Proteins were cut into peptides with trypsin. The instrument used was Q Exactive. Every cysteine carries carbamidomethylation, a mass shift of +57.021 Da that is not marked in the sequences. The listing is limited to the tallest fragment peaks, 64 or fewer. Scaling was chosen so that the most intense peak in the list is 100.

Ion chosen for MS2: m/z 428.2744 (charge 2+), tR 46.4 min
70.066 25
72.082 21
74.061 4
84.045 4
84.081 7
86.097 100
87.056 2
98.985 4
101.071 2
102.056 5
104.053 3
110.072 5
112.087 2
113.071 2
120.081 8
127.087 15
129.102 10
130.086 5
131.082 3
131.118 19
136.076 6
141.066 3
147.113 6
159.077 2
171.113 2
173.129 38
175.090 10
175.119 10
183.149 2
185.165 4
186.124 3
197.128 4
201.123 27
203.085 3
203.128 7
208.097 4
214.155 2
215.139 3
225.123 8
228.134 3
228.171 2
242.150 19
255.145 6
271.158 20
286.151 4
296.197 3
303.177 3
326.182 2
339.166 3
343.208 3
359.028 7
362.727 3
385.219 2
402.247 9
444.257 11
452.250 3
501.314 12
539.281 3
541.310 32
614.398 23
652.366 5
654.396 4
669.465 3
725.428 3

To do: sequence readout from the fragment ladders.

Precursor record: m/z 428.2744 | charge 2+ | neutral mass 854.534 Da.

Here is the y series, read from the C-terminus and starting from water plus a proton (19.018):
y1 175.119: +156.101 = R
y2 303.177: +128.058 = Q
y3 402.247: +99.070 = V
y4 501.314: +99.067 = V
y5 614.398: +113.084 = L/I
Last y ion to whole peptide (MH+): 241.14 = a gap that may be L/I + Q (this step gives no order)

What the steps support is [241.14]LVVQR; they leave the rest open. Read L as L or I.

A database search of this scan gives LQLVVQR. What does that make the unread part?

241.14: LQ, 241.143 by calculation
Its calculated mass is 854.534 Da, and the precursor gives 854.534.

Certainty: secure, 99%
Annotated peaks:
  72.08 imm(V)
  84.05 imm(Q-NH3)
  86.10 imm(L/I)
  101.07 imm(Q)
  112.09 imm(R-NH3)
  175.12 y1+
  214.16 a2+
  225.12 b2-NH3+
  242.15 b2+
  286.15 y2-NH3+
  303.18 y2+
  385.22 y3-NH3+
  402.25 y3+
  501.31 y4+
  614.40 y5+
  725.43 y6-NH3+
Likely interfering peptide: SILPTAPR (2+, m/z 427.76): b2+ 201.12, y3+ 343.21, y4+ 444.26, y5+ 541.31, y6+ 654.40